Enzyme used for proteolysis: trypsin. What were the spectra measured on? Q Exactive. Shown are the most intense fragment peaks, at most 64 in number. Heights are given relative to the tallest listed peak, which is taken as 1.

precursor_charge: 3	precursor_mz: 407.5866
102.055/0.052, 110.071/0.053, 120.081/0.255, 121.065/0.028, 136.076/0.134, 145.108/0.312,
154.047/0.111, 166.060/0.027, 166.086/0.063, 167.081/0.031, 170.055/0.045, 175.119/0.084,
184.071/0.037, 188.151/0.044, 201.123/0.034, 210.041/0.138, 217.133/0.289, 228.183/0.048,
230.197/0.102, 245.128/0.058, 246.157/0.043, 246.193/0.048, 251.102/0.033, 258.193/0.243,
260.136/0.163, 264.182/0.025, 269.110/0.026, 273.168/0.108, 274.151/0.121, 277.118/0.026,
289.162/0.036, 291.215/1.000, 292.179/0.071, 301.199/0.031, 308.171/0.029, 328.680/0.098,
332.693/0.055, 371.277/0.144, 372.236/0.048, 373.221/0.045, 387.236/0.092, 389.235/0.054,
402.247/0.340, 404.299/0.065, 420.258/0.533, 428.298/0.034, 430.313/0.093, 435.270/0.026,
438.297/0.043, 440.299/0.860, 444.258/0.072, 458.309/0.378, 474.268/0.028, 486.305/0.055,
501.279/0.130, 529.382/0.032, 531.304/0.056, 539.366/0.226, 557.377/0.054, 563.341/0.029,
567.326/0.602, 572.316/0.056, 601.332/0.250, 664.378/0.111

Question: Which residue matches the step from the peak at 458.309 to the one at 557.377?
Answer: The spacing of 99.068 matches valine (V), whose residue mass is 99.068.

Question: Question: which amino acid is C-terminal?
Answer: That is lysine (K).

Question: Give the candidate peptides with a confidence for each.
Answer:
1) (+144.10)-LLSVPFEK(+144.10)	secure, 99%

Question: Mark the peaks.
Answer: 291.215 [y1]; 440.299 [b3-H2O]; 567.326 [y3]; 420.258 [y2]; 458.309 [b3]; 402.247 [y2-H2O]; 145.108 [cleaved tag]; 217.133 [internal PF-CO]; 120.081 [imm(F)]; 258.193 [b1]; 539.366 [b4-H2O]; 371.277 [b2]; 664.378 [y4]; 230.197 [a1]; 430.313 [a3]; 245.128 [internal PF]; 332.693 [y4 2+]; 557.377 [b4]; 102.055 [imm(E)]; 373.221 [y5-H2O 2+]; 201.123 [internal LS]; 529.382 [a4]; 277.118 [internal FE]

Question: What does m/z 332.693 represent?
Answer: The signal at m/z 332.693 is annotated y4 2+: the last 4 residues (PFEK), charge 2+.

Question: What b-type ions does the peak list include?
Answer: b1, b2, b3 and b4.

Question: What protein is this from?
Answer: 6-phosphogluconolactonase (Pgls, Q9CQ60), residues 246 to 253.